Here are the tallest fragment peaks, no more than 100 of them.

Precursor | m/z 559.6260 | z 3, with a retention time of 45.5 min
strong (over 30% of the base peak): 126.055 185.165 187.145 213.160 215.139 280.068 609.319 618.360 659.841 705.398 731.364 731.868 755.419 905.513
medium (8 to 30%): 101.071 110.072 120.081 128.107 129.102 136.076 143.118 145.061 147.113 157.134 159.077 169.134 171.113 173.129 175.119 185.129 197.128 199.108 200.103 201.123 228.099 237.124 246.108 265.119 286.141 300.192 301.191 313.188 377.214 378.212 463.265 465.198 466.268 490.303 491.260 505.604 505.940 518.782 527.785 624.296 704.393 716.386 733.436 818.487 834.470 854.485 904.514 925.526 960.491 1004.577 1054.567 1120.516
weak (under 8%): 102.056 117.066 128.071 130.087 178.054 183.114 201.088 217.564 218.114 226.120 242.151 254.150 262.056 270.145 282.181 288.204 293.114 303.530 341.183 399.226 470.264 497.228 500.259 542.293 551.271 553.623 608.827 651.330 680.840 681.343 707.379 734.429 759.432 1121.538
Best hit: SGTLTYEAVHQLTTR
Reliability: almost certain
Other candidates: nothing close
Calculated mass: 1675.8529 Da; Precursor mass error: +1.9 ppm; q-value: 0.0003; Precursor neutral mass: 1675.856 Da
Fragment annotation:
mz,ion
175.119,y1
377.214,y3
490.303,y4
618.360,y5
755.419,y6
378.212,y6²⁺
854.485,y7
925.526,y8
463.265,y8²⁺
1054.567,y9
527.785,y9²⁺
609.319,y10²⁺
659.841,y11²⁺
716.386,y12²⁺
145.061,b2
246.108,b3
518.782,y9-H2O²⁺
651.330,y11-NH3²⁺
707.379,y12-H2O²⁺
228.099,b3-H2O
341.183,b4-H2O
117.066,a2
218.114,a3
553.623,precursor-H2O³⁺
465.198,int TYEA
101.071,Q immonium
102.056,E immonium
110.072,H immonium
136.076,Y immonium

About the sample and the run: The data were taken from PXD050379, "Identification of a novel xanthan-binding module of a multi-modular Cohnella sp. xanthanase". The analysed material came from Cohnella sp. Experimental condition: strain: 56 VKM B-36720; genome: JAZDQE000000000; material: culture supernatant (secretome); extract: in-gel tryptic digest. Proteins were subjected to digestion with trypsin. Acquisition: HCD on Q Exactive HF.